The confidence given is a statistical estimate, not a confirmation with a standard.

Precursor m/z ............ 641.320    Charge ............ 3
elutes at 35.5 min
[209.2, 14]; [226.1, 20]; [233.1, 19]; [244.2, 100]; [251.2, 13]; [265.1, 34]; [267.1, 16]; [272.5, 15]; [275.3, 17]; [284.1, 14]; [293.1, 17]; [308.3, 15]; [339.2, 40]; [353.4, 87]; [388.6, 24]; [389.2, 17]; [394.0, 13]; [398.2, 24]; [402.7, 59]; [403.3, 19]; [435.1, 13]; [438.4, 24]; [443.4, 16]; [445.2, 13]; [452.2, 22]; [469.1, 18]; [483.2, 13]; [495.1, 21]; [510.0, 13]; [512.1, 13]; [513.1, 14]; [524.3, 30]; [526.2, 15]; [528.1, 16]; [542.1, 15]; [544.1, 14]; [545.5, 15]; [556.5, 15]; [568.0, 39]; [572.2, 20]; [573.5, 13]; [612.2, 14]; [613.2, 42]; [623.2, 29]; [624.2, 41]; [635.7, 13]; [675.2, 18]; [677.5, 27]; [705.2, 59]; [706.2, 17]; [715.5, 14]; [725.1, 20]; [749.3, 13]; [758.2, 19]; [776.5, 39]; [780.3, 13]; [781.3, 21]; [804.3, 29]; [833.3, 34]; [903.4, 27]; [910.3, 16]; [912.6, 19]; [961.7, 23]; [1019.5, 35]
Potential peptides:
1. MEHAVHVVWGTGGSMVPK [0.99]
Monoisotopic mass: 1920.9339 Da
Bonds covered: 11 of 17
From protein: Probable D-serine dehydratase (dsdA, P54555)
Location: 411-428
Measured neutral mass: 1920.938 Da
Stretches of unproven order: M1-H3, G12-S14, M15-V16, P17-K18
Matched peaks:
[209.2, 14] [n/a]; [226.1, 20] [n/a]; [233.1, 19] [a2+]; [244.2, 100] [y2+]; [251.2, 13] [n/a]; [265.1, 34] [n/a]; [267.1, 16] [n/a]; [272.5, 15] [n/a]; [275.3, 17] [n/a]; [284.1, 14] [n/a]; [293.1, 17] [n/a]; [308.3, 15] [n/a]; [339.2, 40] [n/a]; [353.4, 87] [b6++]; [388.6, 24] [n/a]; [389.2, 17] [n/a]; [394.0, 13] [n/a]; [398.2, 24] [b3+]; [402.7, 59] [b7++]; [403.3, 19] [n/a]; [435.1, 13] [n/a]; [438.4, 24] [n/a]; [443.4, 16] [n/a]; [445.2, 13] [n/a]; [452.2, 22] [n/a]; [469.1, 18] [b4+]; [483.2, 13] [n/a]; [495.1, 21] [n/a]; [510.0, 13] [n/a]; [512.1, 13] [n/a]; [513.1, 14] [n/a]; [524.3, 30] [n/a]; [526.2, 15] [n/a]; [528.1, 16] [n/a]; [542.1, 15] [n/a]; [544.1, 14] [n/a]; [545.5, 15] [b9++]; [556.5, 15] [n/a]; [568.0, 39] [b5+]; [572.2, 20] [n/a]; [573.5, 13] [n/a]; [612.2, 14] [n/a]; [613.2, 42] [n/a]; [623.2, 29] [n/a]; [624.2, 41] [b11++]; [635.7, 13] [n/a]; [675.2, 18] [y7+]; [677.5, 27] [n/a]; [705.2, 59] [b6+]; [706.2, 17] [b6+ 13C]; [715.5, 14] [n/a]; [725.1, 20] [b14++]; [749.3, 13] [n/a]; [758.2, 19] [n/a]; [776.5, 39] [y8+]; [780.3, 13] [n/a]; [781.3, 21] [n/a]; [804.3, 29] [b7+]; [833.3, 34] [y9+]; [903.4, 27] [b8+]; [910.3, 16] [n/a]; [912.6, 19] [n/a]; [961.7, 23] [n/a]; [1019.5, 35] [y10+]

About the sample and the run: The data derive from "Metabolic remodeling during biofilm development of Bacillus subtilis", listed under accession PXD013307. Organism(s): Bacillus subtilis subsp. subtilis NCIB 3610 = ATCC 6051 = DSM 10. Recorded for this sample: strain: NCIB 3610; material: pellicle biofilm cells; time: 32 h. Cleavage enzyme: trypsin. Ion dissociation was performed by HCD. Low-resolution MS/MS; allow 0.5 m/z on fragment masses.